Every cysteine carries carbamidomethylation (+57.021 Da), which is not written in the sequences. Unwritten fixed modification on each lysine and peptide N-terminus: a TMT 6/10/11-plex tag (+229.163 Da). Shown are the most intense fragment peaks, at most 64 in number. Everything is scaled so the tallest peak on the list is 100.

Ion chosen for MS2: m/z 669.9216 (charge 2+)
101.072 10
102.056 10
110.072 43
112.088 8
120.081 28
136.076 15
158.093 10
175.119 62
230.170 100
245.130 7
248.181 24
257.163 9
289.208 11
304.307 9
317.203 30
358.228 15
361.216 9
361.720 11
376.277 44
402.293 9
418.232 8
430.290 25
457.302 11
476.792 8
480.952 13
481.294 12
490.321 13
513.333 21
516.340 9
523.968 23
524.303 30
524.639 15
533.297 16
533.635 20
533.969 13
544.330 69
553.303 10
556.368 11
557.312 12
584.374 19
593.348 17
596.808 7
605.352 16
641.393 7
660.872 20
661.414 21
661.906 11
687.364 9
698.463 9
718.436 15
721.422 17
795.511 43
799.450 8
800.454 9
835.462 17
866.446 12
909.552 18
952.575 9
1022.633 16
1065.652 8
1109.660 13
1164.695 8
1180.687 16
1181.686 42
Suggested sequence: SLNPPLTIVR
Confidence: 99%
PTMs: only the fixed ones
Formula: C58[13C]4H108N15[15N]O16
Error: +3.9 ppm
Cleavages seen: 7 of 9
Measured neutral mass: 1337.829 Da
Interpreted peaks:
230.170  intact tag
544.330  b3
175.119  y1
795.511  y7
317.203  b1
430.290  b2
661.414  precursor-NH3^2
584.374  y5-NH3
909.552  y8
1022.633  y9
289.208  a1
158.093  y1-NH3
952.575  b7
402.293  a2
257.163  y2-NH3
516.340  a3
698.463  y6
112.088  Imm-R-NH3
1065.652  b8
641.393  b4

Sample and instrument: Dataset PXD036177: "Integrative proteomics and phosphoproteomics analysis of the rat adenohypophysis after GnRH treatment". The sample is from Rattus norvegicus. The sample: material: adenohypophysis; multiplexed conditions: negative control and GnRH (gonadorelin) treated. Protein digestion was performed with trypsin. Acquisition details: instrument Q Exactive HF, fragmentation HCD.